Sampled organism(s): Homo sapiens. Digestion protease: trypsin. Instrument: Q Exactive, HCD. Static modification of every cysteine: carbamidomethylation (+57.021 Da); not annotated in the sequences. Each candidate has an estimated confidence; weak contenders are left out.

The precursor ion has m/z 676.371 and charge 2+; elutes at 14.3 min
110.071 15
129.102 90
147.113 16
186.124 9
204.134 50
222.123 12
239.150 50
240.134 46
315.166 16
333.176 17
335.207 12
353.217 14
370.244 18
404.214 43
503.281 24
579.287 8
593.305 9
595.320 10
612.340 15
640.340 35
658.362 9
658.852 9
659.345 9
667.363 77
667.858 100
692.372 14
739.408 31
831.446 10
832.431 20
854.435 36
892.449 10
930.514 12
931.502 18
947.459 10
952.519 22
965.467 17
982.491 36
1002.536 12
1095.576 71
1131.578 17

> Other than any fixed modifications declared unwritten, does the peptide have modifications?
Negative.

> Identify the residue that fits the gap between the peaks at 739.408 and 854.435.
A difference of 115.027 is observed; it matches aspartate (D), residue mass 115.027.

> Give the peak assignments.
147.113 y1, 204.134 y2, 333.176 y3, 404.214 y4, 503.281 y5, 640.340 y6, 739.408 y7, 854.435 y8, 982.491 y9, 1095.576 y10, 612.340 y11++, 370.244 b3, 129.102 y1-H2O, 186.124 y2-H2O, 315.166 y3-H2O, 965.467 y9-NH3, 239.150 b2-H2O, 240.134 b2-NH3, 353.217 b3-NH3, 595.320 b5-H2O, 831.446 b7-H2O, 832.431 b7-NH3, 930.514 b8-H2O, 931.502 b8-NH3, 1002.536 b9-NH3, 1131.578 b10-NH3, 667.363 precursor-H2O++, 667.858 precursor-NH3++, 110.071 imm. H

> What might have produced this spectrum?
QKLQDVHVAEGK
Posterior probability: 0.99